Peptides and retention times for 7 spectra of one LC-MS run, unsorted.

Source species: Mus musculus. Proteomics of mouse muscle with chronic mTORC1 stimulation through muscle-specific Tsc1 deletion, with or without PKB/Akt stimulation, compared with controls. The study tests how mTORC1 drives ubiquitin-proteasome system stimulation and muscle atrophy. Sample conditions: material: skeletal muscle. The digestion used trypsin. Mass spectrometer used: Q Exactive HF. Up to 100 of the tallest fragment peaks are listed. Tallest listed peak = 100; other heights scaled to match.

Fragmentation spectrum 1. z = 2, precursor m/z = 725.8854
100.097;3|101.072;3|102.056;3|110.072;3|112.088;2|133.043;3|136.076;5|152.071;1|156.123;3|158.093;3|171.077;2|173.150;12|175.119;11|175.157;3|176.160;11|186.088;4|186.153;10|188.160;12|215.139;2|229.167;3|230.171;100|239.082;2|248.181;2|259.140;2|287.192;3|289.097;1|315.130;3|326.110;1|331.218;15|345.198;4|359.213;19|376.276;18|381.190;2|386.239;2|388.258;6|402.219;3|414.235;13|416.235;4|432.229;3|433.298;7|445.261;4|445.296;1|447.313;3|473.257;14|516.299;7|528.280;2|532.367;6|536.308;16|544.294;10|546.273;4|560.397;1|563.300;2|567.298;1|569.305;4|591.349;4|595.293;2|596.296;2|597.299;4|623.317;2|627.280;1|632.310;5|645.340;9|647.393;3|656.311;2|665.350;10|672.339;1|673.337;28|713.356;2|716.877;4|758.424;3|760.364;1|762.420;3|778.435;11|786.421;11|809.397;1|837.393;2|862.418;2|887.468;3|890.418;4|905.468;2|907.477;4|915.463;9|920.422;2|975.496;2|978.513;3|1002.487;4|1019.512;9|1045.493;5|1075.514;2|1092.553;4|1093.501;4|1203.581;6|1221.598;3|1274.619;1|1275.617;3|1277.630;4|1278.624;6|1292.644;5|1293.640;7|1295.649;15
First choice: [+229.1629]-ENAELEC[+57.0215]K[+229.1629] (99%)
Interpreted peaks:
- 376.276: y1
- 536.308: y2
- 665.350: y3
- 778.435: y4
- 907.477: y5
- 978.513: y6
- 1092.553: y7
- 359.213: b1
- 473.257: b2
- 544.294: b3
- 673.337: b4
- 786.421: b5
- 915.463: b6
- 656.311: b4-NH3
- 331.218: a1
- 445.261: a2
- 516.299: a3
- 645.340: a4
- 758.424: a5
- 887.468: a6
- 716.877: prec-H2O++
- 315.130: NAE internal
- 102.056: E immonium
- 133.043: C(cam) immonium
- 230.171: whole tag
Elution time: 30.8 minutes

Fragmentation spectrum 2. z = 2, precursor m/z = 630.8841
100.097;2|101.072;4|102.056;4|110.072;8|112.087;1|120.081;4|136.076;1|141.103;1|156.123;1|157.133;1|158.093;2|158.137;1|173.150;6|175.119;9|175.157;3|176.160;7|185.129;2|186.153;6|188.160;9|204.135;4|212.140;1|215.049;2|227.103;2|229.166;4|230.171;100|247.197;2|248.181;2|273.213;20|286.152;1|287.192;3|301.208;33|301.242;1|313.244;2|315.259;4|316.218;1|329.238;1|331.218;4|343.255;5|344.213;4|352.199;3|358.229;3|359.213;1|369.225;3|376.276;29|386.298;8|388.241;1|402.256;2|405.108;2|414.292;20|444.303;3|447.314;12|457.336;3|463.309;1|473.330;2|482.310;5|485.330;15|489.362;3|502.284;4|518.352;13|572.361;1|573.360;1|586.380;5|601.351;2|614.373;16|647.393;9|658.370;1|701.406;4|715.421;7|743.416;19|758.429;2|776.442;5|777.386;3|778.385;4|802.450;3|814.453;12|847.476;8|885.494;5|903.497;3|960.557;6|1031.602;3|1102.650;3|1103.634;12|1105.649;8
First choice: [+229.1629]-ALAEEAAK[+229.1629] (99%)
Interpreted peaks:
- 376.276: y1
- 447.314: y2
- 518.352: y3
- 647.393: y4
- 776.442: y5
- 847.476: y6
- 960.557: y7
- 301.208: b1
- 414.292: b2
- 485.330: b3
- 614.373: b4
- 743.416: b5
- 814.453: b6
- 885.494: b7
- 758.429: y5-H2O
- 273.213: a1
- 386.298: a2
- 457.336: a3
- 586.380: a4
- 715.421: a5
- 157.133: LA-CO internal
- 185.129: LA internal
- 102.056: E immonium
- 230.171: whole tag
Elution time: 32.0 minutes

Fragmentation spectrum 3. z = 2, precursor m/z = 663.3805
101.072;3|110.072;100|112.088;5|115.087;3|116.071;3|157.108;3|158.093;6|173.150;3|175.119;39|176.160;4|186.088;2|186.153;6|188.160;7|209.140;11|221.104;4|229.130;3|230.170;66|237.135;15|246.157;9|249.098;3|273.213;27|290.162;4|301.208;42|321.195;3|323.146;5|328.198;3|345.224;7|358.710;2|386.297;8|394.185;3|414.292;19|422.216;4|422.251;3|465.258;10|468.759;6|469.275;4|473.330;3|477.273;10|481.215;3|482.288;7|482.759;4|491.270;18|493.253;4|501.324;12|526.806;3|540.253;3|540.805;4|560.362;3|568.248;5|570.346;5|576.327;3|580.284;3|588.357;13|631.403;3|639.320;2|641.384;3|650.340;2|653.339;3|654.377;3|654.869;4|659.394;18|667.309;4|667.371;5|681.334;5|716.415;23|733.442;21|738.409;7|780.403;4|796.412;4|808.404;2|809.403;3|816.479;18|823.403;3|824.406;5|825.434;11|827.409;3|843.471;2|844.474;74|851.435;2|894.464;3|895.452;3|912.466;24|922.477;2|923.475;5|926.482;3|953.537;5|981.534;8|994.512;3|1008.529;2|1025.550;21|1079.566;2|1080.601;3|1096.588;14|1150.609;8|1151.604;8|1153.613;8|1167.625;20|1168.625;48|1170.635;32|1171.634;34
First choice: [+229.1629]-ALSSAGQHVAR (99%)
Interpreted peaks:
- 175.119: y1
- 246.157: y2
- 345.224: y3
- 482.288: y4
- 667.371: y6
- 738.409: y7
- 825.434: y8
- 912.466: y9
- 1025.550: y10
- 301.208: b1
- 414.292: b2
- 501.324: b3
- 588.357: b4
- 659.394: b5
- 716.415: b6
- 844.474: b7
- 981.534: b8
- 491.270: b8++
- 1080.601: b9
- 540.805: b9++
- 576.327: b10++
- 157.108: y1-H2O
- 158.093: y1-NH3
- 229.130: y2-NH3
- 328.198: y3-NH3
- 465.258: y4-NH3
- 650.340: y6-NH3
- 808.404: y8-NH3
- 894.464: y9-H2O
- 1008.529: y10-NH3
- 570.346: b4-H2O
- 641.384: b5-H2O
- 482.759: b8-NH3++
- 273.213: a1
- 386.297: a2
- 473.330: a3
- 560.362: a4
- 631.403: a5
- 816.479: a7
- 953.537: a8
- 654.377: prec-H2O++
- 654.869: prec-NH3++
- 186.088: GQ internal
- 209.140: HV-CO internal
- 237.135: HV internal
- 323.146: GQH internal
- 394.185: AGQH internal
- 422.216: GQHV internal
- 101.072: Q immonium
- 110.072: H immonium
- 112.088: R-NH3 immonium
- 230.170: whole tag
Elution time: 20.5 minutes

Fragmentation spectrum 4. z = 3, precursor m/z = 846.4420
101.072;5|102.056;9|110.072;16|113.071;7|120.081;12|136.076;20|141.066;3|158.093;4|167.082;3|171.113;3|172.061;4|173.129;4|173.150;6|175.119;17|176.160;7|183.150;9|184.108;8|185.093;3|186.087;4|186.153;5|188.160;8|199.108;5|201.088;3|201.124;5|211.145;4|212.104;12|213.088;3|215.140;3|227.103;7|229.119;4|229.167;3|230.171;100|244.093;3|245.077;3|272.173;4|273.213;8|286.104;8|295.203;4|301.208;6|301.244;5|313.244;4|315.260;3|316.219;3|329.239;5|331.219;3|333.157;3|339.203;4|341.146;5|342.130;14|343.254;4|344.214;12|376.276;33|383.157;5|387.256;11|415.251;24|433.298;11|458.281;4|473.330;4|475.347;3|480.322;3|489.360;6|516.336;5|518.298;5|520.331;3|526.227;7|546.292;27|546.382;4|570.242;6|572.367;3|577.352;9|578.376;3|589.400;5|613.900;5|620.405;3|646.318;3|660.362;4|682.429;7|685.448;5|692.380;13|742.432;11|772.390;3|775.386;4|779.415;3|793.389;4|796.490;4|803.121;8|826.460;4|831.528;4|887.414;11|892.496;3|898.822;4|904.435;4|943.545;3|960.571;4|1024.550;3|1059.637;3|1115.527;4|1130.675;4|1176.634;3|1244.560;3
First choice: [+229.1629]-NAMPEDIDEYAVEIEGK[+229.1629]R (99%)
Interpreted peaks:
- 175.119: y1
- 589.400: y3
- 295.203: y3++
- 831.528: y5
- 960.571: y6
- 1059.637: y7
- 1130.675: y8
- 344.214: b1
- 415.251: b2
- 546.292: b3
- 772.390: b5
- 887.414: b6
- 1115.527: b8
- 1244.560: b9
- 158.093: y1-NH3
- 572.367: y3-NH3
- 943.545: y6-NH3
- 316.219: a1
- 387.256: a2
- 518.298: a3
- 342.130: PED internal
- 570.242: PEDID internal
- 102.056: E immonium
- 136.076: Y immonium
- 230.171: whole tag
Elution time: 66.1 minutes

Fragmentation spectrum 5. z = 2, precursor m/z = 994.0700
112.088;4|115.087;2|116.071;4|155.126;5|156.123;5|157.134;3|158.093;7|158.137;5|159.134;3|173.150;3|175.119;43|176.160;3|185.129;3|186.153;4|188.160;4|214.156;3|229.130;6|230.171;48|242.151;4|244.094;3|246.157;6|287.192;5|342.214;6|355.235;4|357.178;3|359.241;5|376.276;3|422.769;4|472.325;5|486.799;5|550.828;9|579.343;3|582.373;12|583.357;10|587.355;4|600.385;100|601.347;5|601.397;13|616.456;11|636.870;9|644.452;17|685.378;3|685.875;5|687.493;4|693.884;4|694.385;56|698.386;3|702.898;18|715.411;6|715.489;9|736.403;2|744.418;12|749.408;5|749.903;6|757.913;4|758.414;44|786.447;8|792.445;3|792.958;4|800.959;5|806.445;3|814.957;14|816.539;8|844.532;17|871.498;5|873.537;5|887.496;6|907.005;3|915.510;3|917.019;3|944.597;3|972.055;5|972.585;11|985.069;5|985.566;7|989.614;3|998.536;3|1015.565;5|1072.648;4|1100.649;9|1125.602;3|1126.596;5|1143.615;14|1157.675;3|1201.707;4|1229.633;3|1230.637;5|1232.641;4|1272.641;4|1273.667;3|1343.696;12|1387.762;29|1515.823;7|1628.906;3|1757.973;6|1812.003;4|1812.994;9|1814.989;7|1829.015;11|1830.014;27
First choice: [+229.1629]-GK[+229.1629]AEQQTADQLLAR (99%)
Interpreted peaks:
- 175.119: y1
- 246.157: y2
- 359.241: y3
- 472.325: y4
- 600.385: y5
- 715.411: y6
- 786.447: y7
- 887.496: y8
- 1015.565: y9
- 1143.615: y10
- 1343.696: y12
- 287.192: b1
- 644.452: b2
- 715.489: b3
- 844.532: b4
- 972.585: b5
- 1100.649: b6
- 1201.707: b7
- 601.347: b7++
- 636.870: b8++
- 1387.762: b9
- 694.385: b9++
- 1515.823: b10
- 758.414: b10++
- 1628.906: b11
- 814.957: b11++
- 871.498: b12++
- 158.093: y1-NH3
- 229.130: y2-NH3
- 342.214: y3-NH3
- 583.357: y5-NH3
- 698.386: y6-NH3
- 998.536: y9-NH3
- 1125.602: y10-H2O
- 1126.596: y10-NH3
- 685.378: b9-H2O++
- 685.875: b9-NH3++
- 749.408: b10-H2O++
- 749.903: b10-NH3++
- 806.445: b11-NH3++
- 616.456: a2
- 687.493: a3
- 816.539: a4
- 944.597: a5
- 1072.648: a6
- 985.069: prec-H2O++
- 985.566: prec-NH3++
- 157.134: LA-CO internal
- 185.129: LA internal
- 214.156: QL-CO internal
- 242.151: QL internal
- 244.094: DQ internal
- 355.235: QLL internal
- 357.178: DQL internal
- 112.088: R-NH3 immonium
- 230.171: whole tag
Elution time: 35.4 minutes

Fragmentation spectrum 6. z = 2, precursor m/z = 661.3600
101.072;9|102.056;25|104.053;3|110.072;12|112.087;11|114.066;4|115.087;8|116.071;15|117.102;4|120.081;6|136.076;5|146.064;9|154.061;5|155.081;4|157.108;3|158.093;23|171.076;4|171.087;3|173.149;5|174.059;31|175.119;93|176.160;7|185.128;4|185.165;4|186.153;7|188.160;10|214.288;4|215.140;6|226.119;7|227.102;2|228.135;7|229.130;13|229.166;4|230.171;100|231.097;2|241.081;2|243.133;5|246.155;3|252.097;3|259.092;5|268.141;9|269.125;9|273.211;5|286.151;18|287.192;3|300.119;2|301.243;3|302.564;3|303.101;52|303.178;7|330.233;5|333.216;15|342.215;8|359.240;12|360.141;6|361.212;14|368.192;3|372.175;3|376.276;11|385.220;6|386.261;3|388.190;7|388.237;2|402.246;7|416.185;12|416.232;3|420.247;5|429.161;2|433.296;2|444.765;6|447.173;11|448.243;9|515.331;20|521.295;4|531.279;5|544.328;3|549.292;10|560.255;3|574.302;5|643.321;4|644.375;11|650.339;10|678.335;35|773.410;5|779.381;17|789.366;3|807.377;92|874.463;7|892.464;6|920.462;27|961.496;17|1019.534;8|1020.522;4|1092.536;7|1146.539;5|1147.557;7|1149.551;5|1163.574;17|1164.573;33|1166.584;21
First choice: [+229.1629]-MSTEEIVQR (90%)
Interpreted peaks:
- 175.119: y1
- 303.178: y2
- 402.246: y3
- 515.331: y4
- 644.375: y5
- 773.410: y6
- 874.463: y7
- 961.496: y8
- 361.212: b1
- 448.243: b2
- 549.292: b3
- 678.335: b4
- 807.377: b5
- 920.462: b6
- 1019.534: b7
- 157.108: y1-H2O
- 158.093: y1-NH3
- 286.151: y2-NH3
- 385.220: y3-NH3
- 531.279: b3-H2O
- 789.366: b5-H2O
- 333.216: a1
- 420.247: a2
- 521.295: a3
- 650.339: a4
- 779.381: a5
- 892.464: a6
- 360.141: TEE internal
- 372.175: EEI internal
- 447.173: STEE internal
- 101.072: Q immonium
- 102.056: E immonium
- 104.053: M immonium
- 112.087: R-NH3 immonium
- 230.171: whole tag
Elution time: 34.2 minutes

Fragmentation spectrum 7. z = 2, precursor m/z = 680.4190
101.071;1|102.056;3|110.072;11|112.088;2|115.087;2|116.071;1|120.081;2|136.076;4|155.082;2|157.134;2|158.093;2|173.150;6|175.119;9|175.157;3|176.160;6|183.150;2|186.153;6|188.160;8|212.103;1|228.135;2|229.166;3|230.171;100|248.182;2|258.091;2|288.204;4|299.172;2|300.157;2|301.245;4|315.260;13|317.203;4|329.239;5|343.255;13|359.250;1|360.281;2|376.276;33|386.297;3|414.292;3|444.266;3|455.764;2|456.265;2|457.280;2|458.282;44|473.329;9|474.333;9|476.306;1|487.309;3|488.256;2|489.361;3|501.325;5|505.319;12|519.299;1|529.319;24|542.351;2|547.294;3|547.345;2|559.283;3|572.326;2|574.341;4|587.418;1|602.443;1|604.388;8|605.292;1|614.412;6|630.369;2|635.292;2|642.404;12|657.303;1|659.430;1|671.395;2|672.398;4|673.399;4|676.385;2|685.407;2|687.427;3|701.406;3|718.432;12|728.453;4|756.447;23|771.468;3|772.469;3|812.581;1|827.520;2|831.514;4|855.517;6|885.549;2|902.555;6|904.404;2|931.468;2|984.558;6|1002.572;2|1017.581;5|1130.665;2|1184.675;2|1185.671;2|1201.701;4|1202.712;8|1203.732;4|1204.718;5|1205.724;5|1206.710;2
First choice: [+229.1629]-LDAINVEK[+229.1629] (99%)
Interpreted peaks:
- 376.276: y1
- 505.319: y2
- 604.388: y3
- 718.432: y4
- 831.514: y5
- 902.555: y6
- 1017.581: y7
- 343.255: b1
- 458.282: b2
- 529.319: b3
- 642.404: b4
- 756.447: b5
- 855.517: b6
- 984.558: b7
- 359.250: y1-NH3
- 487.309: y2-H2O
- 701.406: y4-NH3
- 315.260: a1
- 501.325: a3
- 614.412: a4
- 728.453: a5
- 827.520: a6
- 299.172: AIN internal
- 300.157: DAI internal
- 102.056: E immonium
- 230.171: whole tag
Elution time: 54.5 minutes